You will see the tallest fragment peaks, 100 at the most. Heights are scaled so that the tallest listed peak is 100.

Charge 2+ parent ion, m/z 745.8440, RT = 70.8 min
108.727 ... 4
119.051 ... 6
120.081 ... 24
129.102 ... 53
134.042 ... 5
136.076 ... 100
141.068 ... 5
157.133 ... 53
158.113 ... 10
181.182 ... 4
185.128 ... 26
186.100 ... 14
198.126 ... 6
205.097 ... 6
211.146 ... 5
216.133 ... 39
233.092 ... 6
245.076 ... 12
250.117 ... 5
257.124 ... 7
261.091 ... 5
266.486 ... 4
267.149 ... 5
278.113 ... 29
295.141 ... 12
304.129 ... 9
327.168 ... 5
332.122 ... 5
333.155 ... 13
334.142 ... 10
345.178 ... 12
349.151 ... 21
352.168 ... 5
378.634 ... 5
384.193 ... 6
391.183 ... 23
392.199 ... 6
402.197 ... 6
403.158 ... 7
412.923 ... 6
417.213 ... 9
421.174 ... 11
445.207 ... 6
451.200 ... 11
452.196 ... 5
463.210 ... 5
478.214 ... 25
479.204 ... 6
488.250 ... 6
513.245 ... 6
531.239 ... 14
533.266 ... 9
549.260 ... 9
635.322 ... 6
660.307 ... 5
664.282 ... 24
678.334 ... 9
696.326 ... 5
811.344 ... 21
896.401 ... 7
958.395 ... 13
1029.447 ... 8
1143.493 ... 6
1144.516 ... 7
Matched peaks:
134.042	y1 +D
391.183	y3 +KE
478.214	y4 +S
664.282	y6 +GE
811.344	y7 +F
1029.447	y9 +AF
1143.493	y10 +N
185.128	b2 +AL
533.266	b5 +YNA
245.076	y2-H2O
445.207	b4-NH3
157.133	a2
205.097	internal-FG
216.133	internal-SK
250.117	internal-YN-CO
267.149	internal-FF-CO
278.113	internal-YN
295.141	internal-FF
327.168	internal-ESK-H2O
333.155	internal-NAF
334.142	internal-FGE
345.178	internal-ESK
349.151	internal-YNA
352.168	internal-FFG
402.197	internal-GESK
421.174	internal-FGES
120.081	immonium F
136.076	immonium Y
Plausible peptides:
1. ALYNAFFGESKED	99%
Mods: none; Share of listed intensity explained: 64%; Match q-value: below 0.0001; Source protein: Aspartokinase (SPD_0377, A0A0H2ZN74); Protein positions: 442-454; Organism: Streptococcus pneumoniae; Order taken from the database: A1-L2, G8-E9, K11-E12

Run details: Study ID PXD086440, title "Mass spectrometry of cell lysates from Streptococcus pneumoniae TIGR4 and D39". Organisms in this study: Streptococcus pneumoniae TIGR4 and Streptococcus pneumoniae D39. The sample: strain: D39; genotype: wild type; material: cell lysate; extract: size-exclusion fractions 4-5, >10 kDa, SDS-PAGE band. Digestion enzyme: trypsin. The measurements were made on Q Exactive HF.